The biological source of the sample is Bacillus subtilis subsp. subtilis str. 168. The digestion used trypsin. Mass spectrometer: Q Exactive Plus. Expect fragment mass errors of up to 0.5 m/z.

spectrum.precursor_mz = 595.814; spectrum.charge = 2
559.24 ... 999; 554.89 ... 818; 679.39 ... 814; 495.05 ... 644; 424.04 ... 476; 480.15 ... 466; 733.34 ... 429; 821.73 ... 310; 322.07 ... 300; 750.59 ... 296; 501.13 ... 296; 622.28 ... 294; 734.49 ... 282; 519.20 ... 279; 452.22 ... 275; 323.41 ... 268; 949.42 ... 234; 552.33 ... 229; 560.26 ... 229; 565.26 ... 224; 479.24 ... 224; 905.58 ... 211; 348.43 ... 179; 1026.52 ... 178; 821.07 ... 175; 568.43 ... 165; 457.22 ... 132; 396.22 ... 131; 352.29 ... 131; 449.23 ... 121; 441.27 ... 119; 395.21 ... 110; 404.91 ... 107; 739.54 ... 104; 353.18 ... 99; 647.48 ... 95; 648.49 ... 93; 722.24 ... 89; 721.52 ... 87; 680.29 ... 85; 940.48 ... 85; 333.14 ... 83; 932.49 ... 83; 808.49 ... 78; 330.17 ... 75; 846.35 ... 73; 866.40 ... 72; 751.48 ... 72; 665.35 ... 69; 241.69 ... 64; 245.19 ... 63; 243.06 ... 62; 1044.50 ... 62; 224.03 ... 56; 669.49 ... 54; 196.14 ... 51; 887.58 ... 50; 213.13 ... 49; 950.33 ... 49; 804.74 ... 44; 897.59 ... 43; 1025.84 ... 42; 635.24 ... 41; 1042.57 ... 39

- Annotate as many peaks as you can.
  452.22  y4
565.26  y5 +I
622.28  y6 +G
679.39  y7 +G
750.59  y8 +A
821.73  y9 +A
949.42  y10 +Q
441.27  b4
739.54  b8
897.59  b10 +SA
733.34  y8-NH3
932.49  y10-NH3
224.03  b2-H2O
352.29  b3-H2O
552.33  b6-NH3
721.52  b8-H2O
722.24  b8-NH3
808.49  b9-H2O
1026.52  b11-H2O
680.29  y7 isotope
751.48  y8 isotope
950.33  y10 isotope

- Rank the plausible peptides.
  * QLQAAGGISAM[Oxidation]K (firm)

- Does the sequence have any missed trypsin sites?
  Missed cleavages: none.